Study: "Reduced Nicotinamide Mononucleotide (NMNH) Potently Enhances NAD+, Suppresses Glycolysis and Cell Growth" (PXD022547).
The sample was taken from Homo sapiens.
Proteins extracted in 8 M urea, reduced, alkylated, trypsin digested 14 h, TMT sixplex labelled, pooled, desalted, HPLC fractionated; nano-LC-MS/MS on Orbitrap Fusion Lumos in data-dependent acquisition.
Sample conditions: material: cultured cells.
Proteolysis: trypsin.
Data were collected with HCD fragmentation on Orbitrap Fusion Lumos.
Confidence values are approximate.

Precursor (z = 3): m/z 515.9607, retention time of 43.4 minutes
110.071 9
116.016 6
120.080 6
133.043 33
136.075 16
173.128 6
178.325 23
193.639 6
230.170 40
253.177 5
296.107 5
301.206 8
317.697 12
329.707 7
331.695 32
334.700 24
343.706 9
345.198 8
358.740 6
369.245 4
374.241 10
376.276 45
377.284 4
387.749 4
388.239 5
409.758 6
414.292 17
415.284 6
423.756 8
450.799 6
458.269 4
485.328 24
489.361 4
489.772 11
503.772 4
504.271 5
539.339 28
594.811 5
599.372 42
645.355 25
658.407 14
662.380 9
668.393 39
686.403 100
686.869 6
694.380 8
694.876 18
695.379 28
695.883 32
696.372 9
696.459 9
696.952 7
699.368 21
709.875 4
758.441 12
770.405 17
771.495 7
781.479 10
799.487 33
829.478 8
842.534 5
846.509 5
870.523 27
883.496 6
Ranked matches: {"(+229.16)-RFEIAC(+57.02)YK(+229.16) selected as M+1": 0.90, "(+229.16)-RDITYEYK(+229.16)": 0.05}
Monoisotopic mass: 1543.8587 Da | Share of listed intensity explained: 34% | Backbone bonds with an ion: 6 of 7 | Stretches of unproven order: F2-E3
Matched peaks (first sequence): {"376.276": "y(1)", "230.170": "whole tag", "133.043": "Imm-C(cam)", "331.695": "b(3)^2", "539.339": "y(2)", "645.355": "b(3)-NH3", "699.368": "y(3)", "770.405": "y(4)", "136.075": "Imm-Y", "758.441": "b(4)-NH3", "662.380": "b(3)", "829.478": "b(5)-NH3", "423.756": "b(5)^2", "193.639": "b(1)^2", "120.080": "Imm-F", "883.496": "y(5)", "846.509": "b(5)", "388.239": "b(4)^2", "504.271": "b(6)^2+i", "503.772": "b(6)^2"}